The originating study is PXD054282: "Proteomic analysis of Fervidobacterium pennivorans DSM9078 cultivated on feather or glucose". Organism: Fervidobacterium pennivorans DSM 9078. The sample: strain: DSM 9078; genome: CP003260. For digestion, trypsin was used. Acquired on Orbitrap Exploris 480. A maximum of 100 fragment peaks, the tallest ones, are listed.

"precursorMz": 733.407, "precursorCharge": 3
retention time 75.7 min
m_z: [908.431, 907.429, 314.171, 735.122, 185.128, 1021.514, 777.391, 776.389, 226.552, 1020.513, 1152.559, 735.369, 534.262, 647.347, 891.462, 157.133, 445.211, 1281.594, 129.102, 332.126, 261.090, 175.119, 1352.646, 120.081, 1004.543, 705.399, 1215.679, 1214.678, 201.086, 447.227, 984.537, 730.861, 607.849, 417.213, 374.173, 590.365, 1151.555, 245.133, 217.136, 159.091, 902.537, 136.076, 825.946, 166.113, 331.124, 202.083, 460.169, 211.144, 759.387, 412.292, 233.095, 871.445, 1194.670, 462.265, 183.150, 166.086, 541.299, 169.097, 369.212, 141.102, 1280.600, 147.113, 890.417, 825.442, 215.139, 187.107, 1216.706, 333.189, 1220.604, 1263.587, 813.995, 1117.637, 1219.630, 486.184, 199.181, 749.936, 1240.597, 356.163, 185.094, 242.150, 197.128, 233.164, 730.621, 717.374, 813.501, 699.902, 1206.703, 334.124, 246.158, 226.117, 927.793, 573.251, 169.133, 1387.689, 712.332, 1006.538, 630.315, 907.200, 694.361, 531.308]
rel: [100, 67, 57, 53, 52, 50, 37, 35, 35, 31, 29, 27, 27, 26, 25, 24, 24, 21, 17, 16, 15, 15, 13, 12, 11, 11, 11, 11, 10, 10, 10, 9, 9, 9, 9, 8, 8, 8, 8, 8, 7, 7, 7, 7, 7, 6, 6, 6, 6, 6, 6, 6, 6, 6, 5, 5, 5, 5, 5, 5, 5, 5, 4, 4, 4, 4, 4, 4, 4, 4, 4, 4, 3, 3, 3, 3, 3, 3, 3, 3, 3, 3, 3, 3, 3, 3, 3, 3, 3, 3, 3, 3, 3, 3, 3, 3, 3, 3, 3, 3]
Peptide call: SNEEIKVALPLIWDKSTVR - fairly confident, 90%
Modified residues: none | Bonds covered: 14 of 18 | Protein's organism: Fervidobacterium pennivorans | Measured neutral mass: 2197.199 Da
Peak labels:
159.091: Imm-W
175.119: y1
202.083: b2
331.124: b3
460.169: b4
462.265: y4
541.299: b10^2
573.251: b5
590.365: y5
607.849: y10^2
699.902: y12^2
705.399: y6
813.501: y14^2
871.445: b8
891.462: y7
984.537: b9
1004.543: y8
1117.637: y9
1194.670: b11
1214.678: y10
1215.679: y10+i
Probably co-isolated: IAEMIMELSNSAR/2 at m/z 732.86, with b2 185.128, y2 246.158, b3 314.171, y3 333.189, b4 445.211, y5 534.262, y6 647.347, y7 776.389, y8 907.429, y9 1020.513, y10 1151.555, y11 1280.600